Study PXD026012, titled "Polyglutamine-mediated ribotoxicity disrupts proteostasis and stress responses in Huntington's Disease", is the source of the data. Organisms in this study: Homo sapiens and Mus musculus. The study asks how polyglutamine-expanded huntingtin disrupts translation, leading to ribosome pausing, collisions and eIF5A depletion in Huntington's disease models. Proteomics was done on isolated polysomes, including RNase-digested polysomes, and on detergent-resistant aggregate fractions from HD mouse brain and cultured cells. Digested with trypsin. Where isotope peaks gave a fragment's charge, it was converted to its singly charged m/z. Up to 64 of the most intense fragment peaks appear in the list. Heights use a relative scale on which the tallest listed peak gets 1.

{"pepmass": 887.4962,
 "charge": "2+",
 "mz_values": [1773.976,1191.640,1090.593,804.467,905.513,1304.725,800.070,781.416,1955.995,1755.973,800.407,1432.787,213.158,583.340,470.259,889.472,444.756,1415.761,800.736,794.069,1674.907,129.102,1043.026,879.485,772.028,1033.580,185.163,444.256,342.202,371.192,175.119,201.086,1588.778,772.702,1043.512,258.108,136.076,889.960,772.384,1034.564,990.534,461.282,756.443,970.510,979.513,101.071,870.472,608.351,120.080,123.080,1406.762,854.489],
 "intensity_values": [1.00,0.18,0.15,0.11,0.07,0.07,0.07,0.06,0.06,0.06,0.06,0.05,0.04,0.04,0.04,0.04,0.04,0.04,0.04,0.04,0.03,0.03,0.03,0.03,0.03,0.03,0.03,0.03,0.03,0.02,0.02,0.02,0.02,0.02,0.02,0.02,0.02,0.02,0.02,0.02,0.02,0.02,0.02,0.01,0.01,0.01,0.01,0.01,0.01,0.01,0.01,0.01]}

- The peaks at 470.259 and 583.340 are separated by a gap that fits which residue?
  Gap of 113.081 observed, consistent with residue mass 113.084 for leucine or isoleucine (L/I).

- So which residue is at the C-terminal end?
  That is arginine (R).

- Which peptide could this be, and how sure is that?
  VLEQLTGQTPVFSKAR, very strong, 99%

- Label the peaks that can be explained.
  1773.976 -> p | 1191.640 -> y(11) | 1090.593 -> y(10) | 804.467 -> y(7) | 905.513 -> y(8) | 1304.725 -> y(12) | 781.416 -> y(14)(2+) | 1432.787 -> y(13) | 213.158 -> b(2) | 583.340 -> b(5) | 470.259 -> b(4) | 1415.761 -> y(13)-17 | 1674.907 -> y(15) | 1033.580 -> y(9) | 185.163 -> a(2) | 444.256 -> y(4)-17 | 342.202 -> b(3) | 371.192 -> internal LEQ | 175.119 -> y(1) | 461.282 -> y(4) | 970.510 -> b(9) | 101.071 -> imm Q | 608.351 -> y(5) | 120.080 -> imm F

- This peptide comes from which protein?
  Large ribosomal subunit protein uL5 (RPL11, P62913, Homo sapiens), residues 39 to 54.

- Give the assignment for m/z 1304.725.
  The annotation at m/z 1304.725 is y(12), which stands for the last 12 residues (LTGQTPVFSKAR), charge 1+.

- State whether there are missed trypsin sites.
  1 in total, after K14.

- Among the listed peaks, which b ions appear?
  b2, b3, b4, b5 and b9.